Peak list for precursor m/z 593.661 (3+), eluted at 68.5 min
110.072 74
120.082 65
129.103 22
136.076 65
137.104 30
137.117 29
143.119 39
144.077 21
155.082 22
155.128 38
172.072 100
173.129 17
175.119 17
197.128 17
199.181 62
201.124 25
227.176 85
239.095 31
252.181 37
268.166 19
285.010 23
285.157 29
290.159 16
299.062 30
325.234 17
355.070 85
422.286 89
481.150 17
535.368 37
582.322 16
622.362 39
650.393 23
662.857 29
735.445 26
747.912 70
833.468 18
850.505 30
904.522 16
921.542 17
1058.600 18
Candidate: NGIGIHEHASIDLPGIK(+8)
P(correct): 99%
PTMs: a heavy SILAC label on K17; Elemental formula: C72[13C]6H127N21[15N]2O24; Monoisotopic mass: 1777.9566 Da; Cleavages seen: 11 of 16; Source protein: DNA damage-binding protein 1 (DDB1, Q16531)
Fragment ions: 155.128 = y1 +K(+8) | 325.234 = y3 +GI | 422.286 = y4 +P | 535.368 = y5 +L | 650.393 = y6 +D | 850.505 = y8 +SI | 921.542 = y9 +A | 1058.600 = y10 +H | 662.857 = y12 2+ +HE | 747.912 = y14 2+ +GI | 172.072 = b2 +NG | 285.157 = b3 +I | 137.117 = y1-H2O | 904.522 = y9-NH3 | 144.077 = a2 | 155.082 = internal PG | 173.129 = internal SI-CO | 201.124 = internal SI | 268.166 = internal LPG | 110.072 = imm H

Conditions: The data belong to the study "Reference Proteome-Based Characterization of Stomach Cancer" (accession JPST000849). Sample source (organism): Homo sapiens. Sample conditions: strain: SNU-16; material: cells; health: stomach cancer; fraction: fraction 6. Protease for the digest: trypsin. The mass spectrometer used was Q Exactive, with HCD as the fragmentation method.